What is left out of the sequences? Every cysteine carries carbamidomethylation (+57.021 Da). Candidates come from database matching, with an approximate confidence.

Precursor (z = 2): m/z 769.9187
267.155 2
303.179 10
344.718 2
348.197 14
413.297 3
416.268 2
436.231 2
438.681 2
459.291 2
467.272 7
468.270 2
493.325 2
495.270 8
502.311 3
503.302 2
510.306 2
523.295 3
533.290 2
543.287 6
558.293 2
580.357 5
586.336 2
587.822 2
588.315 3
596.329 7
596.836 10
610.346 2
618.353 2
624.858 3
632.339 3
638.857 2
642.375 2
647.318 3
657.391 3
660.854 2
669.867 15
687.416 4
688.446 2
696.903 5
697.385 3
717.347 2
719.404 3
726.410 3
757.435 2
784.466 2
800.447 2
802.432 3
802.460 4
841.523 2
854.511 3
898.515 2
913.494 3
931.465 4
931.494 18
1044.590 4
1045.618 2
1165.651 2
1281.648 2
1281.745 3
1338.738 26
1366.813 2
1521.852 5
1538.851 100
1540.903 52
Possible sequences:
1. SIFFIEDGKKVQAG - 0.99
PTMs: none | Calculated monoisotopic mass: 1537.8140 Da | Mass error: +5.7 ppm | Order taken from the database: G8-K9, V11-Q12, A13-G14
Assigned peaks:
* 502.311 = y5
* 687.416 = y7
* 802.460 = y8
* 931.494 = y9
* 1044.590 = y10
* 596.329 = y11^2+
* 1338.738 = y12
* 669.867 = y12^2+
* 726.410 = y13^2+
* 348.197 = b3
* 495.270 = b4
* 1165.651 = b10
* 696.903 = b12^2+
* 913.494 = y9-H2O
* 587.822 = y11-NH3^2+
* 660.854 = y12-H2O^2+
* 467.272 = a4
* 1538.851 = precursor
* 596.836 = y11^2+ M+1

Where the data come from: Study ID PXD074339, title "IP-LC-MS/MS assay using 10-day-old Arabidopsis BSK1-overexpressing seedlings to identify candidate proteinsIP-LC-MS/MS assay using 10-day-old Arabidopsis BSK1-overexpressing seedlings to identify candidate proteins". In terms of species, the sample is from Arabidopsis thaliana. Recorded for this sample: material: seedlings; time: 10 days; extract: anti-GFP immunoprecipitation. The enzyme used for digestion was trypsin. Fragmentation was carried out by CID, with timsTOF Pro as the instrument.